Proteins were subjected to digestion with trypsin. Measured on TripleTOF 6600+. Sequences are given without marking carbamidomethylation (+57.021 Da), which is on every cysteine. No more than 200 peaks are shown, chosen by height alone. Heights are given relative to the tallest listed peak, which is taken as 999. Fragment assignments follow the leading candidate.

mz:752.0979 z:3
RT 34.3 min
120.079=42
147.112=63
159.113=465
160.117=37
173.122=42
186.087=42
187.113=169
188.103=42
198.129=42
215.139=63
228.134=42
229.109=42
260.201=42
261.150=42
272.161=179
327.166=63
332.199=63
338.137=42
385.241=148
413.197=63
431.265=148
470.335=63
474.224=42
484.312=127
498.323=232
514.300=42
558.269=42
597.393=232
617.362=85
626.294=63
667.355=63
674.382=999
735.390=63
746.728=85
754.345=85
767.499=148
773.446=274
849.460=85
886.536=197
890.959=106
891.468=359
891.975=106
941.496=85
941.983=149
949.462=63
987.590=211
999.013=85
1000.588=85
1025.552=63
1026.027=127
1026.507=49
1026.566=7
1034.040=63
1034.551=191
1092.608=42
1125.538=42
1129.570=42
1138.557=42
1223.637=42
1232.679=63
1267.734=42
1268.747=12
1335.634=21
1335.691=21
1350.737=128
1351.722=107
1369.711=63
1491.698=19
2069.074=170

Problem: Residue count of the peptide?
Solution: Peptide length = 24 residues.

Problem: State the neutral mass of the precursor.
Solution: M = (m/z − 1.00728) × 3 = 2253.272 Da.

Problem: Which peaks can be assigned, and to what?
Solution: 147.112 (y1), 261.150 (y2), 332.199 (y3), 431.265 (y4), 617.362 (y6), 674.382 (y7), 773.446 (y8), 886.536 (y9), 987.590 (y10), 272.161 (b3), 385.241 (b4), 498.323 (b5), 597.393 (b6), 767.499 (b8), 735.390 (y16-18^2), 1092.608 (b12-17), 1350.737 (b15-18), 1351.722 (b15-17), 470.335 (a5), 186.087 (int. AN), 215.139 (int. TL), 228.134 (int. GLG)

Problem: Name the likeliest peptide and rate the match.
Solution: TGLLLVGLGGNNGTTLVGSVVANK [confident]

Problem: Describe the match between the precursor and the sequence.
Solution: By calculation the m/z is 752.0970, which means an error of +1.2 ppm.